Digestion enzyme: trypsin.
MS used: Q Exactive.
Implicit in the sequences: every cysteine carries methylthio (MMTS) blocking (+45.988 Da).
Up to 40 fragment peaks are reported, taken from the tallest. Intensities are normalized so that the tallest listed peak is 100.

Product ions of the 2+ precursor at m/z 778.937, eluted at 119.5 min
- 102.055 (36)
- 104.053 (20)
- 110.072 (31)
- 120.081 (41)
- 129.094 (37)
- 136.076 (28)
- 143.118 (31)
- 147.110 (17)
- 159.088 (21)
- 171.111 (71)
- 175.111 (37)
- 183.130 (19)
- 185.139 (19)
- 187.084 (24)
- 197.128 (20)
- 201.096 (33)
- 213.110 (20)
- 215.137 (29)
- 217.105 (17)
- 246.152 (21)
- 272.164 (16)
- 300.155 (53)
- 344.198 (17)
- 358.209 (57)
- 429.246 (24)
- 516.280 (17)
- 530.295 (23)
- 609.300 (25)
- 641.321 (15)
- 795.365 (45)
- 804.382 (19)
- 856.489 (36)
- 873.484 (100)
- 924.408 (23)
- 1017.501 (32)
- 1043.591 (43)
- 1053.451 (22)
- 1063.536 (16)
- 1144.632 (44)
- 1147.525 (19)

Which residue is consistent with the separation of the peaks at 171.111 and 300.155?
It works out to 129.044, which fits glutamate (E) (residue mass 129.043).

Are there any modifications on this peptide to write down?
Nope.

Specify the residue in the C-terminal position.
Lysine, K.

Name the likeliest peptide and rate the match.
VAELTGLPFVTAPNK
Assignment confidence: 0.99

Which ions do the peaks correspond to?
102.06 is Imm-E, 120.08 is Imm-F, 143.12 is a2, 171.11 is b2, 272.16 is a3, 300.16 is b3, 344.20 is int(PFV), 358.21 is y3, 429.25 is y4, 516.28 is int(PFVTA), 530.30 is y5, 873.48 is y8, 1043.59 is y10, 1144.63 is y11
Probably co-isolated: AFVHWYVGEGMEEGEFSEAR (3+, m/z 777.34): 609.30 is y5, 641.32 is b5, 795.37 is y7, 804.38 is b6, 924.41 is y8, 1053.45 is y9